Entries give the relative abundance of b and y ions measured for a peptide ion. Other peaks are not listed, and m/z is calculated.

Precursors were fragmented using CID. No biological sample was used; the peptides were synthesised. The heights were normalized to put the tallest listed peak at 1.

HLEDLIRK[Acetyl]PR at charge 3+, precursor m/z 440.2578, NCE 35
251.15:0.160 "b2"
272.17:0.020 "y2"
380.19:0.010 "b3"
412.78:0.820 "y6^2"
470.29:0.070 "y7^2"
495.22:0.220 "b4"
524.30:0.020 "b8^2"
534.81:0.730 "y8^2"
591.35:1.000 "y9^2"
608.30:0.040 "b5"

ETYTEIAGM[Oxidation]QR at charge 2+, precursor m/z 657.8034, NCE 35
231.10:0.020 "b2"
303.18:0.090 "y2"
394.16:0.020 "b3"
450.21:0.120 "y3"
461.23:0.030 "y8^2"
495.21:0.030 "b4"
507.23:1.000 "y4"
542.76:0.140 "y9^2"
578.27:0.840 "y5"
624.25:0.100 "b5"
691.36:0.470 "y6"
737.34:0.150 "b6"
808.37:0.280 "b7"
820.40:0.190 "y7"
865.39:0.040 "b8"
921.45:0.130 "y8"
1012.43:0.060 "b9"
1084.51:0.040 "y9"
1140.49:0.030 "b10"

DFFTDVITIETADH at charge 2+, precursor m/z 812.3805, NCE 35
263.10:0.040 "b2"
342.14:0.080 "y3"
410.17:0.120 "b3"
443.19:0.240 "y4"
511.22:0.080 "b4"
572.23:0.880 "y5"
626.25:0.160 "b5"
681.33:0.320 "y12^2"
685.32:0.440 "y6"
725.31:0.720 "b6"
754.87:0.120 "y13^2"
786.36:0.880 "y7"
838.40:0.440 "b7"
899.45:1.000 "y8"
939.45:0.320 "b8"
998.52:0.280 "y9"
1052.53:0.240 "b9"
1113.54:0.240 "y10"
1181.57:0.160 "b10"
1214.59:0.280 "y11"
1282.62:0.080 "b11"
1353.66:0.040 "b12"
1361.66:0.080 "y12"
1468.68:0.080 "b13"

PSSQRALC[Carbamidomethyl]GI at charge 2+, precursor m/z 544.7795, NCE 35
185.09:0.110 "b2"
189.12:0.040 "y2"
272.12:0.020 "b3"
314.16:0.020 "b6^2"
345.19:0.060 "y6^2"
349.15:0.640 "y3"
370.71:0.040 "b7^2"
400.18:0.050 "b4"
409.22:0.010 "y7^2"
450.72:0.900 "b8^2"
452.74:0.050 "y8^2"
462.24:0.090 "y4"
479.23:0.450 "b9^2"
496.25:0.040 "y9^2"
533.28:0.040 "y5"
556.28:0.180 "b5"
627.32:0.220 "b6"
689.38:0.140 "y6"
740.40:1.000 "b7"
817.43:0.110 "y7"
900.44:0.040 "b8"
904.47:0.470 "y8"
957.46:0.090 "b9"
991.50:0.300 "y9"

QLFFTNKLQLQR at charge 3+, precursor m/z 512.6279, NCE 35
175.12:0.010 "y1"
242.15:0.040 "b2"
303.18:0.030 "y2"
329.21:0.040 "y5^2"
389.22:0.010 "b3"
393.25:0.040 "y6^2"
416.26:0.140 "y3"
450.27:0.130 "y7^2"
496.78:0.020 "b8^2"
500.80:1.000 "y8^2"
544.32:0.220 "y4"
574.33:0.190 "y9^2"
647.87:0.400 "y10^2"
657.40:0.100 "y5"
704.41:0.020 "y11^2"
751.38:0.010 "b6"

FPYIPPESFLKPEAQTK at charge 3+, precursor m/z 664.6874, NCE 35
245.13:0.010 "b2"
408.19:0.050 "b3"
447.26:0.010 "y4"
521.28:0.070 "b4"
574.82:0.030 "y10^2"
639.34:0.010 "y11^2"
673.35:0.040 "y6"
687.87:0.020 "y12^2"
736.39:1.000 "y13^2"
792.94:0.130 "y14^2"
874.47:0.250 "y15^2"
922.99:0.030 "y16^2"
1191.61:0.010 "b10"

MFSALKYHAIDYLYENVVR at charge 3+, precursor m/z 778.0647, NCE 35
274.19:0.050 "y2"
279.12:0.100 "b2"
373.26:0.050 "y3"
437.19:0.050 "b4"
487.30:0.300 "y4"
489.75:0.150 "b8^2"
525.27:0.300 "b9^2"
528.28:0.100 "y8^2"
550.27:0.300 "b5"
581.81:0.200 "b10^2"
616.34:0.500 "y5"
639.32:0.800 "b11^2"
642.34:0.200 "y10^2"
677.85:0.150 "y11^2"
678.36:0.200 "b6"
720.85:0.400 "b12^2"
746.38:0.450 "y12^2"
827.91:0.100 "y13^2"
841.43:0.150 "b7"
858.93:0.250 "b14^2"
891.96:0.250 "y14^2"
892.49:0.700 "y7"
923.45:0.200 "b15^2"
948.50:0.250 "y15^2"
978.49:0.150 "b8"
980.47:0.150 "b16^2"
984.02:0.200 "y16^2"
1027.54:1.000 "y17^2"
1030.00:0.300 "b17^2"
1049.52:0.200 "b9"
1055.55:0.450 "y8"
1079.54:0.300 "b18^2"
1162.61:0.100 "b10"
1170.58:0.500 "y9"
1277.63:0.100 "b11"
1283.66:0.150 "y10"

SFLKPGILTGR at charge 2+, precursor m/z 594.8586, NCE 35
235.11:0.110 "b2"
348.19:0.060 "b3"
357.22:0.020 "y7^2"
421.27:0.100 "y8^2"
428.77:0.010 "b8^2"
446.27:0.030 "y4"
477.81:0.050 "y9^2"
551.34:0.010 "y10^2"
573.34:0.030 "b5"
616.38:0.030 "y6"
713.43:1.000 "y7"
841.53:0.070 "y8"
954.61:0.030 "y9"

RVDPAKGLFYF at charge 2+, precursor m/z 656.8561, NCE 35
256.18:0.040 "b2"
329.15:0.130 "y2"
371.20:1.000 "b3"
419.25:0.020 "b8^2"
468.26:0.020 "b4"
476.22:0.030 "y3"
492.78:0.090 "b9^2"
539.29:0.230 "b5"
574.32:0.180 "b10^2"
667.39:0.200 "b6"
724.41:0.040 "b7"
774.42:0.050 "y6"
837.49:0.230 "b8"
942.51:0.630 "y8"
984.56:0.180 "b9"
1147.63:0.010 "b10"

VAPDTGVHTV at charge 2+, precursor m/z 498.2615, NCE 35
171.11:0.020 "b2"
356.19:0.020 "y3"
413.21:1.000 "y8^2"
448.73:0.020 "y9^2"
640.33:0.010 "b7"
825.41:0.100 "y8"

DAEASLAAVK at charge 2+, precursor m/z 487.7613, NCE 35
147.11:0.060 "y1"
187.07:0.360 "b2"
246.18:0.120 "y2"
251.17:0.030 "y5^2"
294.69:0.030 "y6^2"
316.11:0.380 "b3"
317.22:0.240 "y3"
330.21:0.020 "y7^2"
387.15:0.310 "b4"
388.26:0.290 "y4"
394.73:0.250 "y8^2"
430.25:0.140 "y9^2"
474.18:0.250 "b5"
501.34:0.190 "y5"
587.27:0.150 "b6"
588.37:0.710 "y6"
658.30:0.180 "b7"
659.41:1.000 "y7"
729.34:0.100 "b8"
788.45:0.610 "y8"
828.41:0.220 "b9"

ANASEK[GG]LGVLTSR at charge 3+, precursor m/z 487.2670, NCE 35
175.12:0.030 "y1"
186.09:0.100 "b2"
238.65:0.100 "y4^2"
257.12:0.070 "b3"
262.15:0.150 "y2"
288.18:0.080 "y5^2"
316.69:0.060 "y6^2"
344.16:0.040 "b4"
358.17:0.060 "b6^2"
363.20:0.800 "y3"
373.23:0.080 "y7^2"
414.71:0.210 "b7^2"
443.22:0.160 "b8^2"
473.20:0.140 "b5"
476.28:1.000 "y4"
492.76:0.040 "b9^2"
494.30:0.020 "y8^2"
549.30:0.350 "b10^2"
558.82:0.080 "y9^2"
575.35:0.170 "y5"
599.82:0.160 "b11^2"
602.34:0.340 "y10^2"
632.37:0.370 "y6"
637.86:0.640 "y11^2"
643.34:0.070 "b12^2"
694.88:0.030 "y12^2"
715.34:0.060 "b6"
745.46:0.020 "y7"
828.42:0.070 "b7"
885.44:0.080 "b8"
984.51:0.070 "b9"

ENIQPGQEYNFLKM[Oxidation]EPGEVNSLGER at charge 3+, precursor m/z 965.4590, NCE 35
485.24:0.286 "b4"
529.27:0.286 "y10^2"
675.34:0.143 "y6"
731.35:0.428 "y13^2"
774.41:0.143 "y7"
861.43:0.143 "y15^2"
919.42:0.428 "b15^2"
999.98:0.286 "y17^2"
1057.53:1.000 "y10"
1059.47:0.286 "b9"
1064.50:0.428 "y18^2"
1157.04:0.286 "y20^2"
1173.52:0.286 "b10"
1269.60:0.571 "y22^2"